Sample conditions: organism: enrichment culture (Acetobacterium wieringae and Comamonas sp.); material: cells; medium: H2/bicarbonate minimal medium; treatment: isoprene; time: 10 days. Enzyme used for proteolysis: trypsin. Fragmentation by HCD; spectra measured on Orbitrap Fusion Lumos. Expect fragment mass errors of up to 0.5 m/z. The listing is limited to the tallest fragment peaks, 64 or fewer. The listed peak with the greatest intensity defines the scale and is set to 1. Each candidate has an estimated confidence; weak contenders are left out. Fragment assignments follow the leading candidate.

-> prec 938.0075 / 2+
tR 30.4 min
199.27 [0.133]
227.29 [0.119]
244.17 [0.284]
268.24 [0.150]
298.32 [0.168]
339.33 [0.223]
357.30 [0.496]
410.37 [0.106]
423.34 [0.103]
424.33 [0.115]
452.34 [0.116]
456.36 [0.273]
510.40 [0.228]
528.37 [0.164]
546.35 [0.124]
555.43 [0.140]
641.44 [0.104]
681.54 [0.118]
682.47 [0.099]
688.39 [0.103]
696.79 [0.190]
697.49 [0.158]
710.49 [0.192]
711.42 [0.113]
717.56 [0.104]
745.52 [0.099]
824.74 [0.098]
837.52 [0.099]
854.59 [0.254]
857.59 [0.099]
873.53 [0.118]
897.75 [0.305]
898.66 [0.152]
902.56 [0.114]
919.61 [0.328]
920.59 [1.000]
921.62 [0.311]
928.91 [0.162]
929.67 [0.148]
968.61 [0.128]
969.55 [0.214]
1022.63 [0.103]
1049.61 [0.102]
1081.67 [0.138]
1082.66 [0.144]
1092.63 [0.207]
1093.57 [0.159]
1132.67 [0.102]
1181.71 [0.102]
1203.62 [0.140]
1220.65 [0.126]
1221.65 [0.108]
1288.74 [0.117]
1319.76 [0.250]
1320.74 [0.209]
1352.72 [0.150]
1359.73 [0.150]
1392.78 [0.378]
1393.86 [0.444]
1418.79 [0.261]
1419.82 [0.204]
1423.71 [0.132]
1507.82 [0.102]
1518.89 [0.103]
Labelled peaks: 717.56 = y6, 854.59 = y7, 968.61 = y8, 1081.67 = y9, 1392.78 = y12, 227.29 = b2, 298.32 = b3, 357.30 = y3-H2O, 837.52 = y7-NH3, 199.27 = a2, 928.91 = parent-H2O++
Possible peptides:
- IIAANPDVINHNVETVR: 0.90
PTMs: none
Molecular formula: C81H135N25O26
Theoretical neutral mass: 1874.0010 Da
Mass error: -0.3 ppm
Bond coverage: 7 of 16
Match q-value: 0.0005
Stretches of unproven order: A4-N5, P6-V8, N12-R17